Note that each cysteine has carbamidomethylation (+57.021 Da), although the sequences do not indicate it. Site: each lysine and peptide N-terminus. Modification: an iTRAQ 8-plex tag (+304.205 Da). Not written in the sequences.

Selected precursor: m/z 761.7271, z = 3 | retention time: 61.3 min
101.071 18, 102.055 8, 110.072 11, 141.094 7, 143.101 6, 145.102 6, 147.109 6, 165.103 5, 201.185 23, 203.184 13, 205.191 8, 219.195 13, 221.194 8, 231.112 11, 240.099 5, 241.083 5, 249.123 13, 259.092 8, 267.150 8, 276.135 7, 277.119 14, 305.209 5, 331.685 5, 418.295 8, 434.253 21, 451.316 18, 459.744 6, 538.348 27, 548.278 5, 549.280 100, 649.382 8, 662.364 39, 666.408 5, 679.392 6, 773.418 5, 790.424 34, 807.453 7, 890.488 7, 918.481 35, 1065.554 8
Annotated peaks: 451.316 -> y1; 538.348 -> y2; 666.408 -> y3; 434.253 -> b1; 549.280 -> b2; 662.364 -> b3; 790.424 -> b4; 918.481 -> b5; 1065.554 -> b6; 649.382 -> y3-NH3; 890.488 -> a5; 241.083 -> int EE-H2O; 249.123 -> int FE-CO; 259.092 -> int EE; 276.135 -> int QF; 277.119 -> int FE; 101.071 -> imm(Q); 102.055 -> imm(E); 305.209 -> whole tag
Call: EDIQQFFEEFQSK, 0.99
Mods: only the fixed ones
Chemical formula: C90[13C]14H155N23[15N]2O32
Monoisotopic mass: 2282.1680 Da
Intensity explained: 69%
Backbone bonds with an ion: 9 of 12
Protein match: Putative E3 ubiquitin-protein ligase UBR7 (Ubr7, F7F1G3)
Position in protein: 420-432
Measured neutral mass: 2282.159 Da
Order not shown by the fragments: F7-F10

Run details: Species of origin: Rattus rattus. Recorded for this sample: material: INS-1E insulinoma cells; strain: INS-1E. The peptides result from digestion with trypsin. The peptide ions were fragmented by HCD; the mass spectrometer was LTQ Orbitrap Velos.